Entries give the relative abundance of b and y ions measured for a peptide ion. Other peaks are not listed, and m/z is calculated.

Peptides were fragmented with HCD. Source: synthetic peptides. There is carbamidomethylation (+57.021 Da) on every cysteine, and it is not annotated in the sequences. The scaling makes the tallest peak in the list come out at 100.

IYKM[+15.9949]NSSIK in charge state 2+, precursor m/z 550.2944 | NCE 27
[147.113, 39] [y1+]
[260.197, 8] [y2+]
[277.155, 21] [b2+]
[347.229, 2] [y3+]
[405.250, 3] [b3+]
[412.221, 69] [y7++]
[434.261, 4] [y4+]
[493.752, 100] [y8++]
[548.304, 11] [y5+]
[552.285, 3] [b4+]
[695.339, 33] [y6+]
[823.434, 63] [y7+]
[953.476, 9] [b8+]
[986.498, 15] [y8+]

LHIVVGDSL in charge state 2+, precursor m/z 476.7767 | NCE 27
[110.071, 2] [H immonium]
[132.102, 100] [y1+]
[219.134, 99] [y2+]
[251.150, 63] [b2+]
[310.200, 2] [b6++]
[334.161, 4] [y3+]
[364.234, 91] [b3+]
[367.713, 5] [b7++]
[391.182, 4] [y4+]
[411.229, 24] [b8++]
[463.303, 91] [b4+]
[490.251, 12] [y5+]
[562.371, 97] [b5+]
[589.319, 2] [y6+]
[619.393, 31] [b6+]
[734.420, 91] [b7+]
[821.452, 95] [b8+]
[839.462, 1] [y8+]

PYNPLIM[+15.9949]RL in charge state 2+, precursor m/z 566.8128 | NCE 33
[132.102, 20] [y1+]
[261.123, 81] [b2+]
[288.203, 5] [y2+]
[375.166, 51] [b3+]
[379.733, 26] [y6++]
[435.238, 11] [y3+]
[548.323, 17] [y4+]
[661.407, 8] [y5+]
[758.459, 100] [y6+]
[872.502, 57] [y7+]
[1035.566, 20] [y8+]